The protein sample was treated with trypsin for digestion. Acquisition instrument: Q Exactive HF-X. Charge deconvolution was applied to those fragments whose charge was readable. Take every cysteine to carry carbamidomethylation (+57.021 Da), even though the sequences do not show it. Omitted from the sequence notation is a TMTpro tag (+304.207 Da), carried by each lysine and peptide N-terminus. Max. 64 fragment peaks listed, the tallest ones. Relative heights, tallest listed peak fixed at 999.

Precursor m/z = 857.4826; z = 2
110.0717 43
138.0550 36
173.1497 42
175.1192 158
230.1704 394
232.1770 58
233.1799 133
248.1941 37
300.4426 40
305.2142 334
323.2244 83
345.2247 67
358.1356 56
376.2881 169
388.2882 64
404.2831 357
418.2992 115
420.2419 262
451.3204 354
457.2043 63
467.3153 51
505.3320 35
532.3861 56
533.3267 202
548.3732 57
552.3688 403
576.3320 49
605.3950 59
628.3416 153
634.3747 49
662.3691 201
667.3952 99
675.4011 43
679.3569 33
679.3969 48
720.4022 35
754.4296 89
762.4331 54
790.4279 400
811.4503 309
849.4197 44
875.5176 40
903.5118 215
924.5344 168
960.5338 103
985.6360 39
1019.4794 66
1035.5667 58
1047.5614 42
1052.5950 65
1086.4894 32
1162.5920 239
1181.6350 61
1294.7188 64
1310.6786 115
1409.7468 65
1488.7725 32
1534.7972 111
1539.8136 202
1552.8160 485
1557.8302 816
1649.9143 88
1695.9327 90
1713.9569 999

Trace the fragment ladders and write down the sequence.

A neutral mass of 1712.951 Da follows from the precursor at m/z 857.4826 with charge 2+.

y ladder, read from the C-terminal end, beginning with water plus a proton (19.018):
y1 451.3204: +432.3026 = K(+304.21)
y2 552.3688: +101.0484 = T
y3 667.3952: +115.0264 = D
y4 754.4296: +87.0344 = S
y5 811.4503: +57.0207 = G
y6 924.5344: +113.0841 = L/I
y7 1052.5950: +128.0606 = Q
y8 1181.6350: +129.0400 = E
y9 1310.6786: +129.0436 = E
What remains between the final y ion and the whole peptide (MH+)? 403.28 = V with the terminal +304.21

b ions in order from the N-terminus, measured from a proton (1.007):
b1 404.2831: +403.2758 = V with the terminal +304.21
b2 533.3267: +129.0436 = E
b3 662.3691: +129.0424 = E
b4 790.4279: +128.0588 = Q
b5 903.5118: +113.0839 = L/I
b6 960.5338: +57.0220 = G
b7 1047.5614: +87.0276 = S
b8 1162.5920: +115.0306 = D
Spacing between the final b ion and MH+ minus water: 533.36 = tentatively K(+304.21) + T, order unknown

VEEQLGSDTK matches; calculated mass 1712.944 Da. Caveat: nothing in these steps tells L from I.

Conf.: very high, 99%
Marked peaks: 305.2142 = intact tag, 376.2881 = a1, 404.2831 = b1, 451.3204 = y1, 505.3320 = a2, 533.3267 = b2, 552.3688 = y2, 634.3747 = a3, 662.3691 = b3, 667.3952 = y3, 754.4296 = y4, 762.4331 = a4, 790.4279 = b4, 811.4503 = y5, 875.5176 = a5, 903.5118 = b5, 924.5344 = y6, 960.5338 = b6, 1035.5667 = y7-NH3, 1047.5614 = b7, 1052.5950 = y7, 1162.5920 = b8, 1181.6350 = y8, 1310.6786 = y9, 1713.9569 = precursor